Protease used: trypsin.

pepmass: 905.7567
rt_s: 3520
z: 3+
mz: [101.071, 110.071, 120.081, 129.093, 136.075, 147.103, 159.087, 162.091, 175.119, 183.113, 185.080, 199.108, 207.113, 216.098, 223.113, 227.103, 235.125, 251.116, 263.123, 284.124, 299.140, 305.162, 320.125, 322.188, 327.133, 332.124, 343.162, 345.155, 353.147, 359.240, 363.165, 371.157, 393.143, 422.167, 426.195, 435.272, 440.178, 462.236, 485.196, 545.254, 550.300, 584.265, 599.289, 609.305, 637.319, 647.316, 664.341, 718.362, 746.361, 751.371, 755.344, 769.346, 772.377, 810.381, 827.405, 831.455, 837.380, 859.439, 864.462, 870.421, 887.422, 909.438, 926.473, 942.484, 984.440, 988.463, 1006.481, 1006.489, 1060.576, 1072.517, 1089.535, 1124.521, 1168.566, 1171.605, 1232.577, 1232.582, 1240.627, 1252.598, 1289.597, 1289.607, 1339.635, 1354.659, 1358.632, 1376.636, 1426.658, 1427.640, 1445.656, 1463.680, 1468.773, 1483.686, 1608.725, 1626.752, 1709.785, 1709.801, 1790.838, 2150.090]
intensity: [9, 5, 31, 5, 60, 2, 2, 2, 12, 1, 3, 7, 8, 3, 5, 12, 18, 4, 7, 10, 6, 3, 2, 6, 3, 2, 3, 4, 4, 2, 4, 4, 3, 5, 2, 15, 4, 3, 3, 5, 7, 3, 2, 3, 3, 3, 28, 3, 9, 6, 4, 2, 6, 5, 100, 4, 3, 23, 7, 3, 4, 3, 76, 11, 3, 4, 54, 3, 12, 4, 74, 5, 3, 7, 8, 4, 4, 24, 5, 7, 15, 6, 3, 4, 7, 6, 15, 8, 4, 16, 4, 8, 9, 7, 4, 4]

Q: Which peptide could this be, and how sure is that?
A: FSQVFHLM[Oxidation]PEGSSYYVYNDIFR (99%)

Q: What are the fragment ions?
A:
mz,ion
827.405,y6
926.473,y7
1089.535,y8
136.075,Imm-Y
1006.481,b8
120.081,Imm-F
664.341,y5
1252.598,y9
859.439,b7
1483.686,y12
1339.635,y10
1445.656,b13-H2O
435.272,y3
175.119,y1
227.103,internal-PE
942.484,b8-CH4SO
284.124,internal-PEG
101.071,Imm-Q
746.361,b6
1709.785,y14
1232.577,b10
207.113,a2
1426.658,y11
550.300,y4
199.108,internal-PE-CO
322.188,y2
299.140,internal-YY-CO
545.254,internal-FHLM[Oxidation]
110.071,Imm-H
810.381,y6-NH3
1289.597,b11
345.155,b3-H2O
1608.725,b14-H2O
371.157,internal-PEGS
1072.517,y8-NH3
363.165,b3
831.455,a7
1376.636,b12
988.463,b8-H2O
393.143,internal-YND
343.162,internal-NDI
327.133,internal-YY
1358.632,b12-H2O
462.236,b4
909.438,y7-NH3
647.316,y5-NH3
216.098,internal-SQ
609.305,b5
305.162,y2-NH3